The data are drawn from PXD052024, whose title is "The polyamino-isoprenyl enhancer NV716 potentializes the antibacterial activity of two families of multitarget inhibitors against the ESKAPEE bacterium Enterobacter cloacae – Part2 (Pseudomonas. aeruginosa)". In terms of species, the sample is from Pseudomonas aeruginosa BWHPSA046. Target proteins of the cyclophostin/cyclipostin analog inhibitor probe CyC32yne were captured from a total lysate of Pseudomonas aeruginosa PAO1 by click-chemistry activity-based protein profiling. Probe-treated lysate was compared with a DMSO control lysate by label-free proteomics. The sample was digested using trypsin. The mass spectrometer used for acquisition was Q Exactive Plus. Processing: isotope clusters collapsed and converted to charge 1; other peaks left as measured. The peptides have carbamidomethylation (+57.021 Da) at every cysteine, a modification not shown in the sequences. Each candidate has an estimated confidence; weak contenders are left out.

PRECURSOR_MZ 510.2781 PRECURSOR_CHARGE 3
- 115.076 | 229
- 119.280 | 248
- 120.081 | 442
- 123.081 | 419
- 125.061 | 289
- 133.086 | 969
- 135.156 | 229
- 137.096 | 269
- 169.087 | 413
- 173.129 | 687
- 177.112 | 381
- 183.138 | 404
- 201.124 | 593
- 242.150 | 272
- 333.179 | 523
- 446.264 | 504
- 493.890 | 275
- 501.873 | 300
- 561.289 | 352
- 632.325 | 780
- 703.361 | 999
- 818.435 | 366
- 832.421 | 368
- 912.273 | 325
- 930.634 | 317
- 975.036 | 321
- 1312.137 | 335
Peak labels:
173.129: a(2)
201.124: b(2)
242.150: int(LQ)
333.179: y(3)
446.264: y(4)
561.289: y(5)
632.325: y(6)
703.361: y(7)
832.421: y(8)
Sequence: SLLQLAAEAADLADK (confidence 99%)
Elemental formula: C66H113N17O24; Explained intensity: 44%; Cleavages seen: 7 of 14; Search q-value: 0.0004; Source protein: Dihydrolipoyllysine-residue acetyltransferase component of pyruvate dehydrogenase complex (aceF, Q59638); Organism: Pseudomonas aeruginosa; Observed mass: 1527.812 Da; Order taken from the database: S1-L2, L3-A7, A13-K15